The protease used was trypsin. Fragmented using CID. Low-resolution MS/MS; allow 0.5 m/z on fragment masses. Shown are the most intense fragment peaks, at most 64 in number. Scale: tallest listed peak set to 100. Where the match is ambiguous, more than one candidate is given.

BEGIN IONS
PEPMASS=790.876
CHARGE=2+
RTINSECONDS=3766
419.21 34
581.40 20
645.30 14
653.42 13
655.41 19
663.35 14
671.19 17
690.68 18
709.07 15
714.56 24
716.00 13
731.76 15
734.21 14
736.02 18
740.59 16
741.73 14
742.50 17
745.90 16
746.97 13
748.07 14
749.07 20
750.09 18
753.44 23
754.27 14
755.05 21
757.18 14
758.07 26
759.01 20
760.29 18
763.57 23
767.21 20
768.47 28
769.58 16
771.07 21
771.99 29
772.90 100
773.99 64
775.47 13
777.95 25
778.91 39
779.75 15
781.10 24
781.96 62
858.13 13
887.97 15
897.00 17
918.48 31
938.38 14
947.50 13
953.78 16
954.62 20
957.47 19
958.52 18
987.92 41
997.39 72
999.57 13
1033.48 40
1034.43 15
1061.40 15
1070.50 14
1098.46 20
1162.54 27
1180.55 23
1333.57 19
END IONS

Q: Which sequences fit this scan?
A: DGVEFDGTDLIGNTK (prob. 99%)

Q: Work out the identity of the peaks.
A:
- y4, 419.21
- y7 +DLI, 760.29
- y9 +GT, 918.48
- y10 +D, 1033.48
- y11 +F, 1180.55
- y12²⁺ +E, 655.41
- b6, 663.35
- b11, 1162.54
- b13 +GN, 1333.57
- y6 or b6-H2O, 645.30
- p-H2O²⁺, 781.96
- y10 iso1, 1034.43

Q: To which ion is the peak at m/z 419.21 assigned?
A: mz=419.21; ion=y4; description=the last 4 residues (GNTK), charge 1+

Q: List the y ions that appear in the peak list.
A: y4, y7, y9, y10, y11 and y12.

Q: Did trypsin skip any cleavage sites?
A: Count: 0.